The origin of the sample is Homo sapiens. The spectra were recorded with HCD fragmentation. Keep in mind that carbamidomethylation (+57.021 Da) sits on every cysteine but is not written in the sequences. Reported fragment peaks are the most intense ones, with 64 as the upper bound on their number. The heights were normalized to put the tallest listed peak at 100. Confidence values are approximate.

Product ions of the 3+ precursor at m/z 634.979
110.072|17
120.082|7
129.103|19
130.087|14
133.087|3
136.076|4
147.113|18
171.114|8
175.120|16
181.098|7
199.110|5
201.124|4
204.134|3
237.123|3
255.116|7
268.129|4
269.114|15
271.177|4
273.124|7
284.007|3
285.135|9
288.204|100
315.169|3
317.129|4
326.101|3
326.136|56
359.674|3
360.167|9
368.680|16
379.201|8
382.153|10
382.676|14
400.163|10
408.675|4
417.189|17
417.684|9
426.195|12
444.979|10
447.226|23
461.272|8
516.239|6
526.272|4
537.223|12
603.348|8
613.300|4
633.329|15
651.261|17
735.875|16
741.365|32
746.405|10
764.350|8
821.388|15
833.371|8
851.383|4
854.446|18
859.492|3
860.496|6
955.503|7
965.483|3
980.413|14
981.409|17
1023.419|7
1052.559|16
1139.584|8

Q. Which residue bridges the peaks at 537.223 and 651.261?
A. With a residue mass of 114.043, asparagine (N) matches the gap of 114.038.

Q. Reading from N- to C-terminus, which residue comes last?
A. K, lysine.

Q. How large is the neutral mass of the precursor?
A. 1901.915 Da, which is the difference m/z − 1.00728 multiplied by 3.

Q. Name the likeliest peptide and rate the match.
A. HFDHNISPTIGASFMTK
Estimated confidence: 0.99

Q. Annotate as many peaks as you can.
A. Imm-H 110.072; Imm-F 120.082; y1-H2O 129.103; y1-NH3 130.087; y1 147.113; IG internal 171.114; y3-H2O^2+ 181.098; PT internal 199.110; IS internal 201.124; b4^2+ 269.114; b2 285.135; NIS internal 315.169; b5-H2O^2+ 317.129; b5^2+ 326.136; y3 379.201; b3-H2O 382.153; b6^2+ 382.676; b3 400.163; b7-H2O^2+ 417.189; b7-NH3^2+ 417.684; b7^2+ 426.195; b9-H2O^2+ 516.239; y4 526.272; b4 537.223; y5 613.300; b5 651.261; y7 741.365; b6 764.350; b7-H2O 833.371; b7 851.383; y8 854.446; y9 955.503; y10 1052.559; y11 1139.584

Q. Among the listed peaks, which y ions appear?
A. y1, y3, y4, y5, y7, y8, y9, y10 and y11.

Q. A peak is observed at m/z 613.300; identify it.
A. The ion y5 gives the peak at m/z 613.300; it corresponds to the last 5 residues (SFMTK), charge 1+.

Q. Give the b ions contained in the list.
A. b2, b3, b4, b5, b6 and b7.